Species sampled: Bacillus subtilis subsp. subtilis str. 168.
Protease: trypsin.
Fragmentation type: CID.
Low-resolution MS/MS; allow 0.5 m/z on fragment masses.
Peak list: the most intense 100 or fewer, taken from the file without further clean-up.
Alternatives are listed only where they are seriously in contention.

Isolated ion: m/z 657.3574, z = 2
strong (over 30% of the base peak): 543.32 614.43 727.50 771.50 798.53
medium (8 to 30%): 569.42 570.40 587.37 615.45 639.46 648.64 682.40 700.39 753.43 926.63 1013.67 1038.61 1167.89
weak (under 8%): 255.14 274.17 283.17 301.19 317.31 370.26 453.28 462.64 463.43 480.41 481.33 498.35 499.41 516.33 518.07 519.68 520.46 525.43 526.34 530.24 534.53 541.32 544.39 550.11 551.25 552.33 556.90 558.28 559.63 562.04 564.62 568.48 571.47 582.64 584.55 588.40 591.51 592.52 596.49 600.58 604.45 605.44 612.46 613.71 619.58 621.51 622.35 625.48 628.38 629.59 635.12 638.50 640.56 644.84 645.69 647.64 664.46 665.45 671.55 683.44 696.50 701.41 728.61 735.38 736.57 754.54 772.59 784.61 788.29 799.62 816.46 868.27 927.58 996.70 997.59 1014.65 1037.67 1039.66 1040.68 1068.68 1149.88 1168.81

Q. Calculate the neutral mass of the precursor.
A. Result 1312.700 Da; calc: (m/z − 1.00728) × 2.

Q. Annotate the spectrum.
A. [(317.31, "y3 +AVK"), (543.32, "y5 +PE"), (614.43, "y6 +A"), (727.50, "y7 +L"), (798.53, "y8 +A"), (926.63, "y9 +Q"), (1013.67, "y10 +S"), (301.19, "b4"), (516.33, "b6 +SQ"), (587.37, "b7 +A"), (700.39, "b8 +L"), (771.50, "b9 +A"), (997.59, "b11 +PE"), (1068.68, "b12 +A"), (526.34, "y5-NH3"), (283.17, "b4-H2O"), (370.26, "b5-H2O"), (498.35, "b6-H2O"), (569.42, "b7-H2O"), (682.40, "b8-H2O"), (753.43, "b9-H2O"), (648.64, "precursor-H2O 2+"), (544.39, "y5 isotope"), (588.40, "b7 isotope"), (615.45, "y6 isotope"), (701.41, "b8 isotope"), (728.61, "y7 isotope"), (772.59, "b9 isotope"), (799.62, "y8 isotope"), (927.58, "y9 isotope"), (1014.65, "y10 isotope")]

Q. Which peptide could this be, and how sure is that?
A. GGSVSQALAPEAVK (confidence 99%)

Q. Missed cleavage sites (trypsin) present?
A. Missed sites: 0.

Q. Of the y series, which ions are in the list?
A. y3, y5, y6, y7, y8, y9 and y10.

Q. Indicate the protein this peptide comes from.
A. Aspartate-semialdehyde dehydrogenase (asd, Q04797), residues 75 to 88.